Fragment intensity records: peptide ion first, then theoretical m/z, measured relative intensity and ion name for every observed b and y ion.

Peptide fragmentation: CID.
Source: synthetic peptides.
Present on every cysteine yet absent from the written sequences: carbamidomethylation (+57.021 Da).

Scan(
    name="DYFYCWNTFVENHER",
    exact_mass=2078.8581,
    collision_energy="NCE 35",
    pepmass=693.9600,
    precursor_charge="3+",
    ms2=[(901.391, 10000, "y13^2+"), (827.857, 8130, "y12^2+"), (746.325, 3298, "y11^2+"), (666.310, 1447, "y10^2+"), (426.166, 1033, "b3"), (279.098, 939, "b2"), (573.270, 370, "y9^2+"), (589.229, 323, "b4"), (749.260, 202, "b5"), (465.725, 80, "y7^2+"), (935.339, 75, "b6"), (555.263, 73, "y4"), (516.249, 51, "y8^2+"), (783.374, 39, "y6"), (392.191, 37, "y6^2+"), (930.443, 32, "y7"), (304.162, 28, "y2"), (1049.382, 20, "b7"), (1297.498, 15, "b9"), (1031.490, 14, "y8"), (1331.613, 12, "y10"), (342.657, 11, "y5^2+"), (1396.567, 8, "b10"), (1525.609, 8, "b11"), (1491.643, 6, "y11"), (1150.430, 5, "b8"), (441.220, 4, "y3")]
)

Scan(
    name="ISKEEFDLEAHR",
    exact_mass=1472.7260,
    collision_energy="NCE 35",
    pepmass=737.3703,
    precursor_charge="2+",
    ms2=[(637.312, 10000, "y10^2+"), (680.828, 7539, "y11^2+"), (625.342, 6567, "y5"), (1016.480, 6240, "y8"), (1145.522, 6011, "y9"), (887.437, 5908, "y7"), (849.399, 3313, "b7"), (383.215, 2808, "y3"), (512.258, 2479, "y4"), (458.261, 2075, "b4"), (1299.622, 1787, "b11"), (1091.526, 1660, "b9"), (587.304, 1562, "b5"), (962.483, 1248, "b8"), (312.178, 938, "y2"), (1162.563, 831, "b10"), (573.265, 748, "y9^2+"), (329.218, 481, "b3"), (650.314, 458, "b11^2+"), (1273.617, 407, "y10"), (740.369, 234, "y6"), (444.222, 187, "y7^2+"), (546.266, 134, "b9^2+"), (1360.649, 119, "y11"), (425.203, 92, "b7^2+"), (508.743, 84, "y8^2+")]
)

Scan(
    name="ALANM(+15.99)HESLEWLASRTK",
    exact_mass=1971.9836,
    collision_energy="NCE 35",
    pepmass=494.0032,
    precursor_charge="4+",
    ms2=[(596.961, 10000, "y15^3+"), (634.656, 578, "y16^3+"), (575.951, 302, "b15^3+"), (185.128, 283, "b2"), (562.331, 117, "y5"), (595.830, 69, "y10^2+"), (431.251, 60, "y7^2+"), (728.881, 60, "y12^2+"), (649.795, 58, "b11^2+"), (486.256, 56, "y12^3+"), (535.268, 53, "y13^3+"), (802.398, 31, "y13^2+"), (660.351, 29, "y11^2+"), (675.415, 26, "y6"), (552.314, 24, "y9^2+"), (556.756, 22, "b10^2+"), (338.211, 21, "y6^2+"), (706.337, 18, "b12^2+"), (327.655, 17, "b6^2+"), (609.633, 16, "b16^3+"), (256.166, 16, "b3"), (281.669, 15, "y5^2+"), (859.420, 14, "y14^2+"), (404.262, 14, "y3"), (440.570, 11, "y11^3+"), (435.692, 11, "b8^2+"), (392.176, 11, "b7^2+"), (246.150, 9, "y4^2+"), (517.244, 6, "b5"), (370.208, 6, "b4"), (654.303, 5, "b6"), (248.160, 5, "y2"), (741.856, 4, "b13^2+"), (861.494, 4, "y7"), (147.113, 4, "y1"), (783.345, 3, "b7"), (1112.504, 3, "b10"), (287.836, 2, "y7^3+"), (870.377, 2, "b8"), (368.545, 1, "y9^3+"), (1298.583, 1, "b11"), (785.372, 1, "b14^2+"), (990.537, 1, "y8"), (188.115, 1, "y5^3+")]
)

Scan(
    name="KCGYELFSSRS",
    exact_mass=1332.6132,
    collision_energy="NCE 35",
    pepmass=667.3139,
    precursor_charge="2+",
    ms2=[(1205.526, 10000, "y10"), (1045.495, 7080, "y9"), (696.367, 3896, "y6"), (583.283, 3850, "y5"), (825.410, 3323, "y7"), (614.793, 2457, "b10^2+"), (436.215, 2350, "y4"), (988.473, 1273, "y8"), (603.266, 1110, "y10^2+"), (638.260, 1096, "b5"), (898.413, 1063, "b7"), (751.344, 980, "b6"), (289.133, 741, "b2"), (349.183, 539, "y3"), (985.445, 378, "b8"), (509.218, 335, "b4"), (1072.477, 198, "b9"), (493.226, 164, "b8^2+"), (262.151, 143, "y2"), (346.154, 89, "b3"), (536.742, 76, "b9^2+"), (523.251, 35, "y9^2+"), (376.176, 21, "b6^2+"), (413.209, 15, "y7^2+"), (1228.578, 6, "b10"), (292.145, 2, "y5^2+")]
)

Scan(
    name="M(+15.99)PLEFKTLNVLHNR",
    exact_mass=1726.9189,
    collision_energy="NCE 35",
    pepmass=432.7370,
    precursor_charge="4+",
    ms2=[(414.575, 10000, "y10^3+"), (527.635, 4260, "y13^3+"), (426.221, 1896, "y3"), (483.778, 1731, "y8^2+"), (495.284, 1680, "y12^3+"), (457.589, 1552, "y11^3+"), (487.222, 1094, "b4"), (376.712, 986, "y6^2+"), (595.318, 677, "b10^2+"), (539.305, 592, "y4"), (365.552, 423, "y9^3+"), (322.854, 391, "y8^3+"), (547.825, 381, "y9^2+"), (289.162, 328, "y2"), (289.172, 328, "y7^3+"), (685.881, 325, "y11^2+"), (545.784, 314, "b9^2+"), (621.359, 288, "y10^2+"), (213.463, 284, "y5^3+"), (213.614, 284, "y3^2+"), (245.095, 269, "b2"), (175.119, 248, "y1"), (319.690, 244, "y5^2+"), (270.156, 243, "y4^2+"), (358.180, 200, "b3"), (634.291, 187, "b5"), (381.696, 179, "b6^2+"), (518.610, 143, "b13^3+"), (251.477, 135, "y6^3+"), (752.416, 113, "y6"), (638.373, 113, "y5"), (480.595, 104, "b12^3+"), (762.385, 70, "b6"), (142.745, 43, "y3^3+"), (180.440, 21, "y4^3+"), (742.423, 18, "y12^2+"), (433.254, 14, "y7^2+"), (720.389, 13, "b12^2+"), (863.433, 12, "b7"), (966.548, 9, "y8"), (865.500, 9, "y7"), (777.411, 8, "b13^2+"), (145.085, 7, "y2^2+")]
)

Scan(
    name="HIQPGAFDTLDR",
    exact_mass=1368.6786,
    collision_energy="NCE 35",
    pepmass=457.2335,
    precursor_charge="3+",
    ms2=[(604.320, 10000, "b6"), (383.690, 6807, "y6^2+"), (619.305, 5312, "y5"), (302.664, 4856, "b6^2+"), (376.198, 4731, "b7^2+"), (379.209, 3398, "b3"), (504.278, 2920, "y4"), (533.283, 2883, "b5"), (267.145, 2773, "b5^2+"), (484.235, 2668, "b9^2+"), (766.373, 2457, "y6"), (540.777, 2123, "b10^2+"), (175.119, 1791, "y1"), (403.230, 1700, "y3"), (433.711, 1632, "b8^2+"), (310.156, 1185, "y5^2+"), (290.146, 1089, "y2"), (419.209, 1020, "y7^2+"), (751.389, 771, "b7"), (496.246, 732, "y9^2+"), (252.642, 615, "y4^2+"), (238.634, 547, "b4^2+"), (251.150, 333, "b2"), (866.416, 288, "b8"), (837.410, 281, "y7"), (598.291, 249, "b11^2+"), (560.275, 239, "y10^2+"), (967.463, 78, "b9"), (202.119, 48, "y3^2+"), (894.432, 41, "y8"), (145.577, 12, "y2^2+")]
)

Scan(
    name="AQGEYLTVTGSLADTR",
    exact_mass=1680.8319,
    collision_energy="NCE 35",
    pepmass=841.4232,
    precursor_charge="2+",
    ms2=[(820.416, 10000, "y8"), (1020.500, 7563, "b10"), (1020.532, 7563, "y10"), (719.368, 6021, "y7"), (919.484, 3979, "y9"), (662.314, 3071, "b6"), (662.347, 3071, "y6"), (1133.616, 3032, "y11"), (1296.679, 1982, "y12"), (276.167, 1300, "y2"), (862.430, 1249, "b8"), (1482.743, 1131, "y14"), (575.315, 1089, "y5"), (462.231, 1036, "y4"), (763.362, 1025, "b7"), (963.478, 892, "b9"), (1406.680, 825, "b14"), (391.194, 654, "y3"), (1291.653, 553, "b13"), (1107.532, 525, "b11"), (549.230, 410, "b5"), (1220.616, 402, "b12"), (386.167, 368, "b4"), (741.875, 363, "y14^2+"), (805.905, 220, "y15^2+"), (1507.728, 186, "b15"), (1425.722, 185, "y13"), (713.365, 130, "y13^2+"), (648.843, 114, "y12^2+"), (460.246, 58, "y9^2+"), (257.124, 38, "b3"), (567.312, 23, "y11^2+"), (510.770, 9, "y10^2+")]
)

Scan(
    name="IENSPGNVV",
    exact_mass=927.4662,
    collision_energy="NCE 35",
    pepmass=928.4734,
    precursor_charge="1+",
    ms2=[(485.272, 10000, "y5"), (811.394, 7837, "b8"), (572.304, 1793, "y6"), (686.347, 1714, "y7"), (712.326, 1362, "b7"), (444.209, 229, "b4"), (598.283, 186, "b6"), (815.389, 128, "y8"), (541.262, 109, "b5"), (331.198, 32, "y3"), (357.177, 26, "b3"), (388.219, 20, "y4")]
)